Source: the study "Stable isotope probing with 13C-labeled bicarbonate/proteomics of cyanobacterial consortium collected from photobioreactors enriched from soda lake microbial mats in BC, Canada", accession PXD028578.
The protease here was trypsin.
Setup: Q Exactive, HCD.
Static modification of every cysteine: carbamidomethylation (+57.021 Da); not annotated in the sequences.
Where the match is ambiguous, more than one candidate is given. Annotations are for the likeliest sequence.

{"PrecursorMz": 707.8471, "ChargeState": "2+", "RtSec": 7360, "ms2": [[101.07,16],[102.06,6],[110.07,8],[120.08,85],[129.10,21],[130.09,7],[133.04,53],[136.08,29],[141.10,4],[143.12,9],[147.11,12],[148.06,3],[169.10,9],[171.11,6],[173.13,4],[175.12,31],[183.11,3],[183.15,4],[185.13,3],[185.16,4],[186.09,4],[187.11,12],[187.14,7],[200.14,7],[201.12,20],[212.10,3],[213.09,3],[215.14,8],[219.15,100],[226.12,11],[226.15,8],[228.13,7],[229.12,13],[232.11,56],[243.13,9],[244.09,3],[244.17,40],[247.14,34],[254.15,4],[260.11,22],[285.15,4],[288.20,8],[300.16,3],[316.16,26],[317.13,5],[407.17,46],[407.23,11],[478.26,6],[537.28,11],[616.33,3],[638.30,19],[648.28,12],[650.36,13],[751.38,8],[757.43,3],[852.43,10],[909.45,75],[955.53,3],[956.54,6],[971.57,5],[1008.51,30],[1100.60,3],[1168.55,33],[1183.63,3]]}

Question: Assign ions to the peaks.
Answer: 147.11 = y1, 244.17 = y2, 407.23 = y3, 478.26 = y4, 638.30 = y5, 751.38 = y6, 852.43 = y7, 909.45 = y8, 1008.51 = y9, 1168.55 = y10, 247.14 = b2, 407.17 = b3, 129.10 = y1-H2O, 130.09 = y1-NH3, 226.15 = y2-H2O, 219.15 = a2, 187.14 = TI-CO internal, 215.14 = TI internal, 232.11 = VC-CO internal, 260.11 = VC internal, 317.13 = CVG internal, 120.08 = immonium F, 133.04 = immonium C(cam), 136.08 = immonium Y

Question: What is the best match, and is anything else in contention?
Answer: FVCVGTICAYPK
Confidence in the match: high

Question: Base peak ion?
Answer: The m/z 219.15 peak is a2, meaning the first 2 residues (FV), charge 1+, minus CO.